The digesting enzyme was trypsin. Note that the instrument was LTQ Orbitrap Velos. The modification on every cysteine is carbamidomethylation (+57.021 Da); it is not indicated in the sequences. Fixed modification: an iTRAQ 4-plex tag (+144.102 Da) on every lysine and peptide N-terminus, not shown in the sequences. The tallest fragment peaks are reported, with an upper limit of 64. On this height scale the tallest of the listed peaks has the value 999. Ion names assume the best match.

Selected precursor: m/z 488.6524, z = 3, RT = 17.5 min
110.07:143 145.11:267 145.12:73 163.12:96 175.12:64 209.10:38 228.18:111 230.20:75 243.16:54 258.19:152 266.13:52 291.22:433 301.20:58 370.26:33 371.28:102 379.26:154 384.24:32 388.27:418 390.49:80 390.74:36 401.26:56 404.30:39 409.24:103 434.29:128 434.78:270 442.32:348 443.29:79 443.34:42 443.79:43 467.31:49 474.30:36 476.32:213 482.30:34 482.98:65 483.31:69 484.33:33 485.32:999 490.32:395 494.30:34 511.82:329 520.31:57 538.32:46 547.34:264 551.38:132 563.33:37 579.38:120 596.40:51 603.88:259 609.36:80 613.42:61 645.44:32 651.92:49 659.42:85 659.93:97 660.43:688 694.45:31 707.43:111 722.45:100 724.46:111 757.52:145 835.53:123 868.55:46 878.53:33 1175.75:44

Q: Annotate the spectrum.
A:
291.22: y1+ +K
388.27: y2+ +P
485.32: y3+ +P
243.16: y3++
757.52: y4+ +K
379.26: y4++
511.82: y6++ +HQ
547.34: y7++ +A
603.88: y8++ +L
258.19: b1+ +L
371.28: b2+ +L
442.32: b3+ +A
579.38: b4+ +H
707.43: b5+ +Q
490.32: b6++ +K
370.26: y2-H2O+
467.31: y3-H2O+
868.55: y5-NH3+
434.78: y5-NH3++
230.20: a1+
551.38: a4+
482.98: parent-NH3+++
209.10: internal-AH
266.13: internal-HQ
401.26: internal-QK
538.32: internal-HQK
609.36: internal-AHQK
110.07: imm H
145.11: whole tag
483.31: parent-NH3+++ 13C

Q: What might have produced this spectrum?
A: LLAHQKPPK
Confidence: confident, 99%

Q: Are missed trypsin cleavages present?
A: Missed sites: 0.